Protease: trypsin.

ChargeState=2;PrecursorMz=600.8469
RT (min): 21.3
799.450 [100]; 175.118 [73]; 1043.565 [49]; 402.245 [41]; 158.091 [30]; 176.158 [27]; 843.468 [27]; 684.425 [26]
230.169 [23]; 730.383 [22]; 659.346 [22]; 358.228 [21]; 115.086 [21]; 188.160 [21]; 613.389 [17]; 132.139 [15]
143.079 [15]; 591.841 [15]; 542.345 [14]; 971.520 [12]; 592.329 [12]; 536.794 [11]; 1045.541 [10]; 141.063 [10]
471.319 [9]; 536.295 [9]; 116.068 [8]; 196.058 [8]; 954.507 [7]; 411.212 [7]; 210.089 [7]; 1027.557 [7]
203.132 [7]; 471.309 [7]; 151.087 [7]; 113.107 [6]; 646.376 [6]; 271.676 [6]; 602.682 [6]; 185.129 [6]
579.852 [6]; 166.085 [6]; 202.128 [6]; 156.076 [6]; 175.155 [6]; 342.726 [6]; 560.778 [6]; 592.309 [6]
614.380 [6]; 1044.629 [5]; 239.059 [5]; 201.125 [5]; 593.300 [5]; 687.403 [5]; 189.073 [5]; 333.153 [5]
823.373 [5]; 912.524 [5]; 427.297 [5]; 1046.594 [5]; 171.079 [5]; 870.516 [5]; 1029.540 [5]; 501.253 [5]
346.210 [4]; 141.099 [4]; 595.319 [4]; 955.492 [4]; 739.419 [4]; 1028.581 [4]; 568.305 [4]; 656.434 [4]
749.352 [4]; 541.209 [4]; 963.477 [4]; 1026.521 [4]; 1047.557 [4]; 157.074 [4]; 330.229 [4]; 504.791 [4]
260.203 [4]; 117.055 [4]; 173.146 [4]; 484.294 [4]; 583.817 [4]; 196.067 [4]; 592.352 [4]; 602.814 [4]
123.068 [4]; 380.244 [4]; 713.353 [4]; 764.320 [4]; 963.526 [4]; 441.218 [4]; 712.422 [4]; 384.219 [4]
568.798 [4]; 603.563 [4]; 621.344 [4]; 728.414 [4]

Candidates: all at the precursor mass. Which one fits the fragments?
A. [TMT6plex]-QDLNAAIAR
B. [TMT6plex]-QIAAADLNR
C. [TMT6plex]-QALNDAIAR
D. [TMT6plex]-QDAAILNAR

B - [TMT6plex]-QIAAADLNR.

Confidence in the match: 0.99
Fragment annotation:
158.091: y1-NH3
175.118: y1
185.129: internal-IA
230.169: tag ion
330.229: a1
358.228: b1
402.245: y3
471.309: b2
542.345: b3
591.841: precursor-H2O 2+
592.329: precursor-NH3 2+
613.389: b4
659.346: y6
684.425: b5
713.353: y7-NH3
730.383: y7
799.450: b6
843.468: y8
912.524: b7